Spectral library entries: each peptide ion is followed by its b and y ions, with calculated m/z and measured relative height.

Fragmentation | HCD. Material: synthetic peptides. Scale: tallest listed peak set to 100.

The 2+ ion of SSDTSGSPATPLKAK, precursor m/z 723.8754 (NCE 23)
147.113 7 y1
175.071 2 b2
218.150 12 y2
290.098 8 b3
346.245 7 y3
391.146 19 b4
478.178 11 b5
485.290 2 y10^2+
528.806 10 y11^2+
535.199 7 b6
556.382 43 y5
579.330 42 y12^2+
622.231 36 b7
636.843 29 y13^2+
650.823 5 b14^2+
657.429 9 y6
680.359 3 y14^2+
790.321 6 b9
825.519 100 y8
891.369 19 b10
912.551 15 y9
969.573 41 y10
1056.605 26 y11
1101.506 5 b12
1157.652 6 y12
1229.601 3 b13
1300.638 10 b14

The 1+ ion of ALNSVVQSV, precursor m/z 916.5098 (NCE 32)
118.086 13 y1
185.128 40 b2
205.118 4 y2
299.171 74 b3
333.177 23 y3
386.203 100 b4
432.245 13 y4
485.272 77 b5
584.340 28 b6
712.399 4 b7
799.431 4 b8

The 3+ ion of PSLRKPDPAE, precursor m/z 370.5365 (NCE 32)
148.060 100 y1
185.092 11 b2
219.098 9 y2
291.690 4 b5^2+
298.176 7 b3
316.150 9 y3
397.730 57 b7^2+
446.256 7 b8^2+
454.277 10 b4
481.775 8 b9^2+
506.775 10 y9^2+
582.372 11 b5
794.452 45 b7